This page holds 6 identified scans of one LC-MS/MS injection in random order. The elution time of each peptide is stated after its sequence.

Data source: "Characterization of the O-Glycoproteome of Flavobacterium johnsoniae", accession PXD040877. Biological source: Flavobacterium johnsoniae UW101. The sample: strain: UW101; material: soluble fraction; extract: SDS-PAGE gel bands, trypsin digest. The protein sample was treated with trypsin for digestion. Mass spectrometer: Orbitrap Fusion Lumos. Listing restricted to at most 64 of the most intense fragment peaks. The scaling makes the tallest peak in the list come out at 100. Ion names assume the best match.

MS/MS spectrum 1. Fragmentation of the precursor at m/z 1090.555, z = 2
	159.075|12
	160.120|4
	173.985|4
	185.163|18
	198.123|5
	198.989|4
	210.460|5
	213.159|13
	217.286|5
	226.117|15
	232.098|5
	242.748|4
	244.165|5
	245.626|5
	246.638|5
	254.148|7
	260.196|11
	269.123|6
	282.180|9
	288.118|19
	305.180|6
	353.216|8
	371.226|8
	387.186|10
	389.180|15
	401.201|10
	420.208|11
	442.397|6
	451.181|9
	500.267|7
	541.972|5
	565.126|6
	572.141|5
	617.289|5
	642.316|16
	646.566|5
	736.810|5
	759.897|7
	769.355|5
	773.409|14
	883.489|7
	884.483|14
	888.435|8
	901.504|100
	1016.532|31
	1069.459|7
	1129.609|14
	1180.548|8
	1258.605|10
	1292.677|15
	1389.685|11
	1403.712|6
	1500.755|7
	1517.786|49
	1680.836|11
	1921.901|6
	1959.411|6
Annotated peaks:
mz,ion
260.20,y2
901.50,y7
1016.53,y8
1129.61,y9
1292.68,y10
1517.79,y12
1680.84,y13
213.16,b2
371.23,b4
500.27,b5
888.44,b8
883.49,y7-H2O
884.48,y7-NH3
1403.71,y11-NH3
1500.76,y12-NH3
282.18,b3-H2O
353.22,b4-H2O
185.16,a2
159.08,int SA
198.12,int PQ-CO
226.12,int PQ
288.12,int SAE
389.18,int YPQ
401.20,int LSAE
451.18,int SAEY
617.29,int PQYLN(+0.98)
Hits: {"VLSAEYPQYLN(+0.98)NREIEIK": 0.99}
RT: 34.6 min

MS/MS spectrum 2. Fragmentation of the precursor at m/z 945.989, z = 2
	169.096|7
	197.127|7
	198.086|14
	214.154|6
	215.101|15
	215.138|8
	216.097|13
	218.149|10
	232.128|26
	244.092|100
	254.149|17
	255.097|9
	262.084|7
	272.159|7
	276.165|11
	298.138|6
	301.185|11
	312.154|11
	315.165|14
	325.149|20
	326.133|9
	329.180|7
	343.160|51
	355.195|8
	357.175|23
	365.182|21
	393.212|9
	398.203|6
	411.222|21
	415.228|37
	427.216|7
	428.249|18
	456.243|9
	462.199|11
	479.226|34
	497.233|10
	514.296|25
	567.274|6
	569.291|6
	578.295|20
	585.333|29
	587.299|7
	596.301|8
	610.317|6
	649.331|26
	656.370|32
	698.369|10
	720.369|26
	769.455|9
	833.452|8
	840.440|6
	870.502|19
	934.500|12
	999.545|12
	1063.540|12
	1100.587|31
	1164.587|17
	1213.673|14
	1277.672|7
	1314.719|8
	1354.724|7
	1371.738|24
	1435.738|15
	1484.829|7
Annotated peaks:
mz,ion
218.15,y2
365.18,y3
479.23,y4
578.30,y5
649.33,y6
720.37,y7
833.45,y8
934.50,y9
1063.54,y10
1164.59,y11
1277.67,y12
1435.74,y14
215.10,b2
343.16,b3
456.24,b4
301.19,y3-CH4SO
415.23,y4-CH4SO
462.20,y4-NH3
514.30,y5-CH4SO
585.33,y6-CH4SO
656.37,y7-CH4SO
769.46,y8-CH4SO
870.50,y9-CH4SO
999.55,y10-CH4SO
1100.59,y11-CH4SO
1213.67,y12-CH4SO
1314.72,y13-CH4SO
1371.74,y14-CH4SO
1484.83,y15-CH4SO
325.15,b3-H2O
326.13,b3-NH3
596.30,b6-H2O
315.17,a3
428.25,a4
254.15,int IGT-H2O
272.16,int IGT
357.18,int N(+0.98)QI
Hits: {"VN(+0.98)QIGTLTETIAAVNM(+15.99)AK": 0.95}
RT: 40.9 min

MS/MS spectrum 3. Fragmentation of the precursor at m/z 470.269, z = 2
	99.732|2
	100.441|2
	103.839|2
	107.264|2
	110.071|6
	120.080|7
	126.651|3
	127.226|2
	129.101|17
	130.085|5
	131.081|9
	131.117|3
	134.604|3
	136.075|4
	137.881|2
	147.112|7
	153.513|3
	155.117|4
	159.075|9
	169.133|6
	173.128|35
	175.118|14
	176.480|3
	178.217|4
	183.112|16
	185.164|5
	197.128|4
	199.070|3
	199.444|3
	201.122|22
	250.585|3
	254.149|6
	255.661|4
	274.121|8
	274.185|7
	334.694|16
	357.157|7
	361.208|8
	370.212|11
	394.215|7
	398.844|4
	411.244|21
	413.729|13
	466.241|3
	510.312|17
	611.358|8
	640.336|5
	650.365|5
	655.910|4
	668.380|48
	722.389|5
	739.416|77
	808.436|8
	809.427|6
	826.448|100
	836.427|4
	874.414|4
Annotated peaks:
mz,ion
175.12,y1
274.19,y2
411.24,y3
510.31,y4
255.66,y4^2
611.36,y5
668.38,y6
334.69,y6^2
739.42,y7
370.21,y7^2
826.45,y8
413.73,y8^2
201.12,b2
394.22,y3-NH3
650.37,y6-H2O
722.39,y7-NH3
361.21,y7-H2O^2
808.44,y8-H2O
809.43,y8-NH3
183.11,b2-H2O
254.15,b3-H2O
173.13,a2
131.08,int SA-CO
159.08,int SA
110.07,Imm-H
Hits: {"ISAGTVHVR": 0.99}
RT: 28.3 min

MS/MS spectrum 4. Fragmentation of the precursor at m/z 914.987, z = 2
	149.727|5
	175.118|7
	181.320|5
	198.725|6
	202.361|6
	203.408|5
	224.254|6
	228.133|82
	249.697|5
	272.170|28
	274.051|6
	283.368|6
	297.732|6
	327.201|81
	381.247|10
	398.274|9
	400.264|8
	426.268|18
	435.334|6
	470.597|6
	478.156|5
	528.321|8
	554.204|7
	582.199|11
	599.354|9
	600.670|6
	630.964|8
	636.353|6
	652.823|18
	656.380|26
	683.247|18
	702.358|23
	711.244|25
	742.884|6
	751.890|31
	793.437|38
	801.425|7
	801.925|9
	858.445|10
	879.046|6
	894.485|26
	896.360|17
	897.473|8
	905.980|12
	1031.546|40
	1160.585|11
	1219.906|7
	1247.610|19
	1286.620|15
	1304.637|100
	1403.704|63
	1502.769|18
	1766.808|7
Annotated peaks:
mz,ion
175.12,y1
272.17,y2
400.26,y3
528.32,y4
599.35,y5
656.38,y6
793.44,y7
894.49,y8
1031.55,y9
1160.59,y10
1247.61,y11
1304.64,y12
652.82,y12^2
1403.70,y13
702.36,y13^2
1502.77,y14
751.89,y14^2
801.43,y15^2
858.45,y16^2
228.13,b2
327.20,b3
426.27,b4
1286.62,y12-H2O
742.88,y14-H2O^2
398.27,a4
905.98,parent-H2O^2
801.93,y15^2 M+1
Hits: {"LNVVVGSEHTHGAQKPR": 0.99}
RT: 20.5 min

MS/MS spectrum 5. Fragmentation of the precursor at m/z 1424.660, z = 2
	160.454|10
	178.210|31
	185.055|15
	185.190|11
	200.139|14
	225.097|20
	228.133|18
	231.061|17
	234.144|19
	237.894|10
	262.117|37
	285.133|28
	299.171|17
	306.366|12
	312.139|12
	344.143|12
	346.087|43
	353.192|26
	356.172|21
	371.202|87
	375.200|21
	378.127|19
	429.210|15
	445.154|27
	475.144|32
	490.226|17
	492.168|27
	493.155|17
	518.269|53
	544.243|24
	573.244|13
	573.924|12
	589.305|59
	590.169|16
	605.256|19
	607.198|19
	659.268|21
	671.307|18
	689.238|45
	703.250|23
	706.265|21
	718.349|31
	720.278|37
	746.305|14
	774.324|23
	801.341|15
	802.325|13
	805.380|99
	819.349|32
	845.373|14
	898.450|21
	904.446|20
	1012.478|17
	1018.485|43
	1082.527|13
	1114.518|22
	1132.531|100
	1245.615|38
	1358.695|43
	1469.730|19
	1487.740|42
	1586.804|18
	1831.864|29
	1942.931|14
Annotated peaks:
mz,ion
234.14,y2
371.20,y3
518.27,y4
589.31,y5
718.35,y6
805.38,y7
904.45,y8
1018.49,y9
1132.53,y10
1245.62,y11
1358.70,y12
1487.74,y13
1586.80,y14
445.15,b4
706.27,b6
819.35,b7
353.19,y3-H2O
1114.52,y10-H2O
1469.73,y13-H2O
689.24,b6-NH3
801.34,b7-H2O
802.33,b7-NH3
200.14,int NL-CO
225.10,int HS
228.13,int NL
231.06,int DN(+0.98)
262.12,int FN
285.13,int FH
299.17,int NLA
344.14,int DEV
346.09,int DN(+0.98)D
356.17,int AFH
375.20,int FNL
378.13,int N(+0.98)DF
490.23,int DFNL
492.17,int N(+0.98)DFN
493.16,int DN(+0.98)DF
Hits: {"VDN(+0.98)DFNLAQDEVELINNVSEAFHSK": 0.90}
RT: 49.9 min

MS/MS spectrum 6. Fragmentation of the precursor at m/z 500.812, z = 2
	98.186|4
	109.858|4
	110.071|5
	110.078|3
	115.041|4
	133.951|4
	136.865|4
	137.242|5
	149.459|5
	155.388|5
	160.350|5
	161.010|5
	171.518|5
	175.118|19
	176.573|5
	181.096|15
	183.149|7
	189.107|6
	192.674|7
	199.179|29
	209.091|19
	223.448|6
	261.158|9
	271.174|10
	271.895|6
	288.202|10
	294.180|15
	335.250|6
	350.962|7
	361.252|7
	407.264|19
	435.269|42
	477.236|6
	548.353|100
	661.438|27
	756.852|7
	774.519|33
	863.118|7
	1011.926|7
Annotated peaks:
mz,ion
175.12,y1
288.20,y2
435.27,y3
548.35,y4
661.44,y5
774.52,y6
271.17,y2-NH3
209.09,b2-H2O
261.16,int IF
Hits: {"EPLIIFIR": 0.99}
RT: 46.0 min